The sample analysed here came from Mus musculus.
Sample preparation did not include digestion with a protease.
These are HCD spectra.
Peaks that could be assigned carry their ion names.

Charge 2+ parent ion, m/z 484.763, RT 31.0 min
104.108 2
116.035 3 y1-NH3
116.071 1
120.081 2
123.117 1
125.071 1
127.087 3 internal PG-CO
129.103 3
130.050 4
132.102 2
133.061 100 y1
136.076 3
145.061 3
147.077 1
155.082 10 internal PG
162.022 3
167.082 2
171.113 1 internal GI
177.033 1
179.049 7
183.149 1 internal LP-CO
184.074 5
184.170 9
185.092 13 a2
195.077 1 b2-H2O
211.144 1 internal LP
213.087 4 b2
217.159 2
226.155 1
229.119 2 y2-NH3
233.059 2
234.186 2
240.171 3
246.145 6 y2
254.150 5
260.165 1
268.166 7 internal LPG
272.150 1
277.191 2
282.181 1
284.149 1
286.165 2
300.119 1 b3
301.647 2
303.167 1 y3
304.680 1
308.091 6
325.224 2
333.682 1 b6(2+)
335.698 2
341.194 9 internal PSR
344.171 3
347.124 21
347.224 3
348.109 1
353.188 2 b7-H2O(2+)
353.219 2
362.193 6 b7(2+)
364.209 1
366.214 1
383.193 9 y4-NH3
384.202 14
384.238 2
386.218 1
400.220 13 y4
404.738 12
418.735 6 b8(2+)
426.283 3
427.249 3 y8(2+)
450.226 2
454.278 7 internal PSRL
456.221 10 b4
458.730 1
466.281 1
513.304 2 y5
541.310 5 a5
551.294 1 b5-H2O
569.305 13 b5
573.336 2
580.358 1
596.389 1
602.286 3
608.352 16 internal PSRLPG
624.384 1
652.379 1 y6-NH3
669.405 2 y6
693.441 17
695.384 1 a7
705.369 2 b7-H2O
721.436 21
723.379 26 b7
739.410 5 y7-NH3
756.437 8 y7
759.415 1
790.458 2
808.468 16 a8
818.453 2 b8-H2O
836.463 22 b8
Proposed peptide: DPSRLPGIN, probability 99%
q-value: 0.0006
Neutral mass: 967.511 Da
Order not fixed by the main ion series: none